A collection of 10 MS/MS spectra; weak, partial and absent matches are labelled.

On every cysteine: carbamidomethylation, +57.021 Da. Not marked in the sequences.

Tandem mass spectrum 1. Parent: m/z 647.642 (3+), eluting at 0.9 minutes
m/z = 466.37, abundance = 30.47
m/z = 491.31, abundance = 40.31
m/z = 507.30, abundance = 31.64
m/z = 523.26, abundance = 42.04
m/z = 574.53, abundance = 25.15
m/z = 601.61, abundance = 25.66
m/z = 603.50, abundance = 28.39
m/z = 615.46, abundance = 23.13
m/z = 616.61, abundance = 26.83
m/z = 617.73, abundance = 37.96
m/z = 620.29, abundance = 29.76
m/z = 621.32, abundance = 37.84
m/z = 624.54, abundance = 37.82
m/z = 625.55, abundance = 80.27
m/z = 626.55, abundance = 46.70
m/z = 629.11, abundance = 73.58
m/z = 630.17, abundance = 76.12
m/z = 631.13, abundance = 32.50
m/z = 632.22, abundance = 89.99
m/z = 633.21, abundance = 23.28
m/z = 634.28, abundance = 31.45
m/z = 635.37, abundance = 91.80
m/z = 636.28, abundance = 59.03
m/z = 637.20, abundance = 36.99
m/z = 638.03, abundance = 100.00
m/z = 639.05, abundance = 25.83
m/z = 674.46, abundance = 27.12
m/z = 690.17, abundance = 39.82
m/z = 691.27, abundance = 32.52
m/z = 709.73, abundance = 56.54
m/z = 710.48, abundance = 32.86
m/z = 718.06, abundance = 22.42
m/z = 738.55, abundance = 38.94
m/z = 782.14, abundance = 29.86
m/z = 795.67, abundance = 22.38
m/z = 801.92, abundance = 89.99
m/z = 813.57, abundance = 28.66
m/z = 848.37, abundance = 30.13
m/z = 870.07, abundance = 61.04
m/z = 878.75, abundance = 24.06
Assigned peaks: y4 at 466.37, y5 at 523.26, b12(2+) at 617.73, b13(2+) at 674.46, b15(2+) at 738.55, y17(2+) at 848.37
Best hit: VFM(+15.99)QPASEGTGIIAGGAM(+31.99)R (0.30); VFMQP(+15.99)ASEGTGIIAGGAM(+31.99)R (0.05)
The doubt is over which residue is modified.
Precursor neutral mass: 1939.904 Da

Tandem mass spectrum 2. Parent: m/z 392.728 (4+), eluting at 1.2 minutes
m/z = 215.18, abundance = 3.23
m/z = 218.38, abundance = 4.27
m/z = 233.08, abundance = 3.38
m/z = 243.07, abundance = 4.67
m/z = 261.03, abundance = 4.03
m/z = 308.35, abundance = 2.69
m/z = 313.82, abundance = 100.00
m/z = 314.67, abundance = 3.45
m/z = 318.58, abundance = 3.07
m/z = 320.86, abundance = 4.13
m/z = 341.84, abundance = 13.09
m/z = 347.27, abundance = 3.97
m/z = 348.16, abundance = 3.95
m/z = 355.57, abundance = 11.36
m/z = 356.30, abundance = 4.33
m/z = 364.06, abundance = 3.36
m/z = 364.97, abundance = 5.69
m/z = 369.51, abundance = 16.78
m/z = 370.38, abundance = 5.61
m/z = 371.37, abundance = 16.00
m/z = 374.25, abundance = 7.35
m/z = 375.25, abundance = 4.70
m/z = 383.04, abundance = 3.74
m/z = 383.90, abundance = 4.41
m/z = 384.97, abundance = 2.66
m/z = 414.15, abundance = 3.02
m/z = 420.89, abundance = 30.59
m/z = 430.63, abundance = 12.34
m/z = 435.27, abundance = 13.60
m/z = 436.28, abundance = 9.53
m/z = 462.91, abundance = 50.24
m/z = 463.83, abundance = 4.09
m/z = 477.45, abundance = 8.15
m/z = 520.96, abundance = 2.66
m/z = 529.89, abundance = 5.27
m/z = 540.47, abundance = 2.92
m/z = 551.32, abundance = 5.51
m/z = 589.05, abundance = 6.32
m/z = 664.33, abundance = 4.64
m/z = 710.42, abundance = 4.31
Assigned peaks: a2 at 233.08, b2-H2O at 243.07, b2 at 261.03, y5(2+) at 313.82, b7-H2O(2+) at 355.57, y3 or y6(2+) at 371.37, b3 at 374.25, y7(2+) at 420.89, b9-H2O(2+) at 462.91, y8(2+) at 477.45, y9(2+) at 520.96
Best hit: (+42.01)-AFLPGSLVDVRPVR (0.80)
Precursor neutral mass: 1566.883 Da

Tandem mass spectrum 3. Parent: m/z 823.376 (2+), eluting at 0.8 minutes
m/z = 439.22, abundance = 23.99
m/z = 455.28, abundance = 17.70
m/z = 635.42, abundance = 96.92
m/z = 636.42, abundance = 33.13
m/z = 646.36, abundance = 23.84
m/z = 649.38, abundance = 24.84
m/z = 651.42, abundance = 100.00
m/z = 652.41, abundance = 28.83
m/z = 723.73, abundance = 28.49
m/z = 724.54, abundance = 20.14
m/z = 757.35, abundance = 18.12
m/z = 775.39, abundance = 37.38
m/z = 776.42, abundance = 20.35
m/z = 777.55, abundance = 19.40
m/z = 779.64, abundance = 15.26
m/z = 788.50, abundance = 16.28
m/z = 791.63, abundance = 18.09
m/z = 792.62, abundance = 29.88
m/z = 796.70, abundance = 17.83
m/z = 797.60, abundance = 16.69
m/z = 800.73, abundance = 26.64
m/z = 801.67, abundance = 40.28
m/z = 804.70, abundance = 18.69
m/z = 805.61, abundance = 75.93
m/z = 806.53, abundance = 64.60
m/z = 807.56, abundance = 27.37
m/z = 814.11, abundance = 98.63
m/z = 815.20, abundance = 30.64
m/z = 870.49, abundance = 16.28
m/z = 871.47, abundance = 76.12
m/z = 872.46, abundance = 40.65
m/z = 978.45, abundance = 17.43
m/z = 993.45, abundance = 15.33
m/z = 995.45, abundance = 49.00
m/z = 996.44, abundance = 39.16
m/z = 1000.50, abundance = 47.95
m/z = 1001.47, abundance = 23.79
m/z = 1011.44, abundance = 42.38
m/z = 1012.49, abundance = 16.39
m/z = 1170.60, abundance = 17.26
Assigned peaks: y3 at 439.22, b6 at 646.36, y5 at 651.42, y5 M+1 at 652.41, b7-H2O at 757.35, b7 at 775.39, b7 M+1 at 776.42, p-H2O(2+) at 814.11, y7 at 871.47, y7 M+1 at 872.46, b9-NH3 at 978.45, b9 at 995.45, b9 M+1 at 996.44, y8 at 1000.50, y8 M+1 at 1001.47, y10 at 1170.60
Best hit: AQM(+15.99)EGLEGYP(+15.99)VYTR (0.70)
Precursor neutral mass: 1644.737 Da

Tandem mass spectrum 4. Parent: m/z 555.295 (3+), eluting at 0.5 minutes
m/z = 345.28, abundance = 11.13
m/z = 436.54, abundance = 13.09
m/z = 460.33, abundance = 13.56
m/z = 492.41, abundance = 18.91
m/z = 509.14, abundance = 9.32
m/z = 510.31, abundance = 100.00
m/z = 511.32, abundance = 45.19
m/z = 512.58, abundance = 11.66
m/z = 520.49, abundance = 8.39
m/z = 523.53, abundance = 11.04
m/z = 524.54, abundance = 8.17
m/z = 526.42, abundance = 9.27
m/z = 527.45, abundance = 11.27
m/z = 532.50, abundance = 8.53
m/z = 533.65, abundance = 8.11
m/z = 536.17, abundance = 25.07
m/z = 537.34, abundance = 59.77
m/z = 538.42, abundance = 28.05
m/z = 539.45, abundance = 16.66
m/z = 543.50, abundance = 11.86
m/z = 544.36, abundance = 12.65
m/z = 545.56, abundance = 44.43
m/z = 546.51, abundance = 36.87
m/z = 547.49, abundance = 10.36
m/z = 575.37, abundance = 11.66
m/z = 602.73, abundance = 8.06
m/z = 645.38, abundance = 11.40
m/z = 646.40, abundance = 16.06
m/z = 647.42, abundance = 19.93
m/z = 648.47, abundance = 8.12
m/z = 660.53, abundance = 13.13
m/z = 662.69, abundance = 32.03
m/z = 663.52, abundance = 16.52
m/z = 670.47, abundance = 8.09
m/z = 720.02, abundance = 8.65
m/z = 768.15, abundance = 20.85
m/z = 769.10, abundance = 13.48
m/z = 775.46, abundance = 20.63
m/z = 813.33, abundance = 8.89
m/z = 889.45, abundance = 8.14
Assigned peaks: y3 at 345.28, y4 at 460.33, b10(2+) at 545.56, y5 at 575.37, y6 at 646.40, b6 at 647.42, b6 M+1 at 648.47, b12(2+) at 660.53, y12(2+) at 662.69, y13(2+) at 720.02, y7 or b7 at 775.46, y8 at 889.45
Best hit: KPNPPIKNEADN(+0.98)GLR (0.99)
Mods: deamidation on N12
Theoretical neutral mass: 1662.8689 Da
Intensity explained: 27%
Precursor neutral mass: 1662.863 Da

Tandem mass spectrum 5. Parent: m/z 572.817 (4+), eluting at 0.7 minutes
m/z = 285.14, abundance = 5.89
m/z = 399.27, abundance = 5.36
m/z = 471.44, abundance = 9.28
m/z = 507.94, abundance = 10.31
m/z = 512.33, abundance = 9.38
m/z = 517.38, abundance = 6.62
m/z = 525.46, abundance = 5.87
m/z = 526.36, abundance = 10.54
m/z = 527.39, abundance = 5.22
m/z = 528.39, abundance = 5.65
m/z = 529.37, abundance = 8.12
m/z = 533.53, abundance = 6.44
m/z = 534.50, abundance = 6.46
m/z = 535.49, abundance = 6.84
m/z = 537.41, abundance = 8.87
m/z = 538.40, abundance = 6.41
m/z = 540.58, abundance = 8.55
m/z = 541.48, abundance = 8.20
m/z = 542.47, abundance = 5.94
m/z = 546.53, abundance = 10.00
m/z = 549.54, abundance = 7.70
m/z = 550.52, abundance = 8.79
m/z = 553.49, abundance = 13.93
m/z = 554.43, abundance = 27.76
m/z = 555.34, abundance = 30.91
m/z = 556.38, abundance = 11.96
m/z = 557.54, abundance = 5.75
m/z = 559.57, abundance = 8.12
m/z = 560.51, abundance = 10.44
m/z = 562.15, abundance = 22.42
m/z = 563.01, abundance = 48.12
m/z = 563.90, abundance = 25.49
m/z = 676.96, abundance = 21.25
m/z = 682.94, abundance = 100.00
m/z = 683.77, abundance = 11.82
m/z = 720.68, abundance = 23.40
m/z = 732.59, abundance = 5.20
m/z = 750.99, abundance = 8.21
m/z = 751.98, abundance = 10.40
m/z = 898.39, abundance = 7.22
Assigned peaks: y2-H2O at 285.14, b5 at 537.41, y4 at 553.49, y19(3+) at 682.94, y20(3+) at 720.68, y14(2+) at 750.99
Best hit: KIPVVIHSSLSGSANEDHIRK with an M+1 precursor (0.99)
Mods: none
Theoretical neutral mass: 2286.2444 Da
Intensity explained: 29%
Precursor neutral mass: 2287.239 Da (M+1 peak)

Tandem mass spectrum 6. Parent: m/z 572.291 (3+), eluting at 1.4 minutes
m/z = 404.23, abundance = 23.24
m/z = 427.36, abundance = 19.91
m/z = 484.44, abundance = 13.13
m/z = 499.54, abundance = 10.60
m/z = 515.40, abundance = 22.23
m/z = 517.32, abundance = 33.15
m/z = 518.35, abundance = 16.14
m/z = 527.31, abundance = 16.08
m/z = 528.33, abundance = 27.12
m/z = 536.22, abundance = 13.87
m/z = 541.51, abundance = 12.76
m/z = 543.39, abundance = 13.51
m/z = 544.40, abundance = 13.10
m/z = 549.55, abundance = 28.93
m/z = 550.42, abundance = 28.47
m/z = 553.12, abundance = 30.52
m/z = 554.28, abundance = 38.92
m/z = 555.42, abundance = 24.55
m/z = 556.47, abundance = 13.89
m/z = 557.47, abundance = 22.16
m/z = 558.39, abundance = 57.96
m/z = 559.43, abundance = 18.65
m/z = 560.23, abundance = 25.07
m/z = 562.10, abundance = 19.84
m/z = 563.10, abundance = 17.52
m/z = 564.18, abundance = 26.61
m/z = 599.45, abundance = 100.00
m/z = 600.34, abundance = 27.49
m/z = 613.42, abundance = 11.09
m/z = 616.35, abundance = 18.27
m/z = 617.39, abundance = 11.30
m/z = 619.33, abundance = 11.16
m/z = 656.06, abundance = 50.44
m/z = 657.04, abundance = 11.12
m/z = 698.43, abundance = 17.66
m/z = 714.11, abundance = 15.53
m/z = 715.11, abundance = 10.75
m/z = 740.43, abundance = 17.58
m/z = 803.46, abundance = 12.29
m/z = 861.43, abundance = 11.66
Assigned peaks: y3 at 404.23, b7(2+) at 427.36, b9(2+) at 484.44, y4 at 517.32, b11(2+) at 599.45, y5 at 616.35, b12(2+) at 656.06, b6 at 740.43, y8 at 861.43
Best hit: HFDVQLLGGMVLNDR with an M+1 precursor (0.90)
Mods: none
Theoretical neutral mass: 1712.8668 Da
Intensity explained: 31%
Precursor neutral mass: 1713.851 Da (M+1 peak)

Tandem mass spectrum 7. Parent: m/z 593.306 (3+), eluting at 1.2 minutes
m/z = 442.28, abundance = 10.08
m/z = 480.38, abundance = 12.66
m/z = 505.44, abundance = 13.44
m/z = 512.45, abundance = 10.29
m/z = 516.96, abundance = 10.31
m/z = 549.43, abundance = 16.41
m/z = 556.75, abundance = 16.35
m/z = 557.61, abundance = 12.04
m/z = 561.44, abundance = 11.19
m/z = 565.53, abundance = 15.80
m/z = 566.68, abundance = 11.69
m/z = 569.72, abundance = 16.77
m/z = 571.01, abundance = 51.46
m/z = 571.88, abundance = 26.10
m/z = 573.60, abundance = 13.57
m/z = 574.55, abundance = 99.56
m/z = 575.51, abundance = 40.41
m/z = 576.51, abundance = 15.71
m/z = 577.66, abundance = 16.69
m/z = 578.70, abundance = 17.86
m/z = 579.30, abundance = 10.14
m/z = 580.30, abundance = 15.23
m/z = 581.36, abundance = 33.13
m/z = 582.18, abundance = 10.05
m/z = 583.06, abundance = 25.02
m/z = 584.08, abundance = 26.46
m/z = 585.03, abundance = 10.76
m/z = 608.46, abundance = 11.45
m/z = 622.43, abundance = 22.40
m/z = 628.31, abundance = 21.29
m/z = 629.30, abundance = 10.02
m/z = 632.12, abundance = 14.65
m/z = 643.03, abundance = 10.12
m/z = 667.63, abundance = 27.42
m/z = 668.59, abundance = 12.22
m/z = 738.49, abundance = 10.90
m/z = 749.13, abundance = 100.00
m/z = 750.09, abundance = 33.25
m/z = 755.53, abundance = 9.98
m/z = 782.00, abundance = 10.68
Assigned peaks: none made
Best hit: no peptide assigned
Precursor neutral mass: 1776.896 Da

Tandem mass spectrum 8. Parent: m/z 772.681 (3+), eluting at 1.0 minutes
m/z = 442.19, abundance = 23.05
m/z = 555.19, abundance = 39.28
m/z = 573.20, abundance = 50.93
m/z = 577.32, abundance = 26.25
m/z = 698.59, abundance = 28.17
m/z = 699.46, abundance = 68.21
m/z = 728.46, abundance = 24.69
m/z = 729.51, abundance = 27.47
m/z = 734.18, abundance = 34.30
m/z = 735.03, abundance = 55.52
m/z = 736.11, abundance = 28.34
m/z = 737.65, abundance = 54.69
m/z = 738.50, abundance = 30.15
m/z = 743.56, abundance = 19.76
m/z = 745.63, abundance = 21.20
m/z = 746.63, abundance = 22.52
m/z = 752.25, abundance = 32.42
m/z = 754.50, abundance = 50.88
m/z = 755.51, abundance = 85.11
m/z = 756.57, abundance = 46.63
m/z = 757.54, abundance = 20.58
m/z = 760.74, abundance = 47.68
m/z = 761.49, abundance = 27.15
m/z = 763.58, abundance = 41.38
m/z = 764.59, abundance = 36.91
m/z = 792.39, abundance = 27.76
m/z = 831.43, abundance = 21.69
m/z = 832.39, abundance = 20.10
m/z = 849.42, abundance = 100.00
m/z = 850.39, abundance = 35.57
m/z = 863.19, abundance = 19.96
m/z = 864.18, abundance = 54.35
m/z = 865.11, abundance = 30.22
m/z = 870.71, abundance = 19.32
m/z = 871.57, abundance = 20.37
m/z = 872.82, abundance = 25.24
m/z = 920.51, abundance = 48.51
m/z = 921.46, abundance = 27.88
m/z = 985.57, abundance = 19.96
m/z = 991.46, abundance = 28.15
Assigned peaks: y5 at 577.32, b14(2+) at 698.59, b15(2+) at 734.18, y7 at 792.39, y8-H2O at 831.43, y8 at 849.42, y8 M+1 at 850.39, y9 at 920.51, y10 at 991.46
Best hit: EGTDAIYSGTSEIAAGNTDLSSR with an M+1 precursor (0.90)
Mods: none
Theoretical neutral mass: 2314.0561 Da
Intensity explained: 24%
Precursor neutral mass: 2315.021 Da (M+1 peak)

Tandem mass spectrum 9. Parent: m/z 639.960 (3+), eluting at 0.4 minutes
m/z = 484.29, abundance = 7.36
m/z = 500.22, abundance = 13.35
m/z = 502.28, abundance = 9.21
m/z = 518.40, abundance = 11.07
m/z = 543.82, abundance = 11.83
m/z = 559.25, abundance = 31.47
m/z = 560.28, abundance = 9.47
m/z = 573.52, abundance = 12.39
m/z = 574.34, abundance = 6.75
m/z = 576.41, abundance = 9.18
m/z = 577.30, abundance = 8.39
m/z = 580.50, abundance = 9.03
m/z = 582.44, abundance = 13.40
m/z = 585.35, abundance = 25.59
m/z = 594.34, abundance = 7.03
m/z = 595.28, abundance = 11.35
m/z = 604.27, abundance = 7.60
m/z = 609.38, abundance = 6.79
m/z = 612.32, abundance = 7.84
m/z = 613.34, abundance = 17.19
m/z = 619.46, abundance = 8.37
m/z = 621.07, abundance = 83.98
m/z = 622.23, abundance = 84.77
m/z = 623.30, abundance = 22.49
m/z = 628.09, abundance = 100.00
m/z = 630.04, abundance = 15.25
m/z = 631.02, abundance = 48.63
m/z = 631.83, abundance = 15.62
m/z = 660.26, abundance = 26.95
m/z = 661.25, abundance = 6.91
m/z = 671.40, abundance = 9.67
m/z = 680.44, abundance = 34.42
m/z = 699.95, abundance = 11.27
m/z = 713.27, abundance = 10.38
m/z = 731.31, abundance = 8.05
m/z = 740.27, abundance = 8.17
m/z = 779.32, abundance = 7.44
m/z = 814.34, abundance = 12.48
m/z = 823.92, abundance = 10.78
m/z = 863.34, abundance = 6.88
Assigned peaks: y4 at 502.28, b10(2+) at 543.82, y5 at 559.25, y5 M+1 at 560.28, b5 at 612.32, b12(2+) at 630.04, y6 at 660.26, y6 M+1 at 661.25, b13(2+) at 680.44, y7 at 731.31, b6 at 740.27, y8-H2O at 814.34, b16(2+) at 823.92, b17-H2O(2+) at 863.34
Best hit: EKD(-18.01)EQQSSATTATGETPR (0.35); E(-18.01)KDEQQSSATTATGETPR (0.15); EKDE(-18.01)QQSSATTATGETPR (0.15); EKDEQQSSATT(-18.01)ATGETPR (0.10)
The doubt is over which residue is modified.
Precursor neutral mass: 1916.858 Da

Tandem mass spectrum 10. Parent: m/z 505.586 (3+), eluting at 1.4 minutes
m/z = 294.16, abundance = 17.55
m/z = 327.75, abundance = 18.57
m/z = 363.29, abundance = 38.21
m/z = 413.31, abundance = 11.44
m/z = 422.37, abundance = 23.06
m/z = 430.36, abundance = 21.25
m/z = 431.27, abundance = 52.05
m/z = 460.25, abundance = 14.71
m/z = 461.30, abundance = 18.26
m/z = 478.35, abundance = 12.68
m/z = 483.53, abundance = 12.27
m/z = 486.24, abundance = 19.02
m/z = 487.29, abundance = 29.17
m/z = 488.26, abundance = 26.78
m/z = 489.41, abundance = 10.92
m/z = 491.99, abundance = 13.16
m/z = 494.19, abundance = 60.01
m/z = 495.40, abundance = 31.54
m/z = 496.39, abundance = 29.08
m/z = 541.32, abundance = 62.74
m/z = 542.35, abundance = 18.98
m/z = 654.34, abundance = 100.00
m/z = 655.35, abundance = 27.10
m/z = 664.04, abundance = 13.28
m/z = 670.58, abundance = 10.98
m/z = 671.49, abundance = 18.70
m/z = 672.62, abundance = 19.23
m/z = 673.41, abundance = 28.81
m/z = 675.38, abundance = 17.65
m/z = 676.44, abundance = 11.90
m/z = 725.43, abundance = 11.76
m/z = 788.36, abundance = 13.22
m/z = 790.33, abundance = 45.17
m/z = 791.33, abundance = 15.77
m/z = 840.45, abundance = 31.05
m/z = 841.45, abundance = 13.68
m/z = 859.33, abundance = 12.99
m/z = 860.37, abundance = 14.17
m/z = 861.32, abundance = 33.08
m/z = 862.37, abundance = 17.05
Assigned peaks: y2 at 294.16, b7(2+) at 327.75, b8(2+) at 363.29, b4 at 413.31, y6(2+) at 431.27, y3-H2O at 494.19, b6 at 541.32, b6 M+1 at 542.35, b7 at 654.34, b7 M+1 at 655.35, y4 at 675.38, b8 at 725.43, y5 at 790.33, y5 M+1 at 791.33, b9 at 840.45, b9 M+1 at 841.45, y6 at 861.32, y6 M+1 at 862.37
Best hit: VAIEAGIADYW(+31.99)FK (0.90)
Mods: dioxidation on W11
Theoretical neutral mass: 1513.7453 Da
Intensity explained: 59%
Precursor neutral mass: 1513.736 Da

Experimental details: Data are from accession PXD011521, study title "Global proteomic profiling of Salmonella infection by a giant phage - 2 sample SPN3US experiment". The study profiles the proteome of Salmonella enterica serovar Typhimurium cells infected with the giant phage SPN3US. It compares them with an uninfected culture at 20 minutes post infection. Each sample's gel lane was cut into six slices that were analysed separately. Protease for the digest: trypsin. The measurements were made on LTQ Orbitrap Velos. Low-resolution MS/MS; allow 0.5 m/z on fragment masses.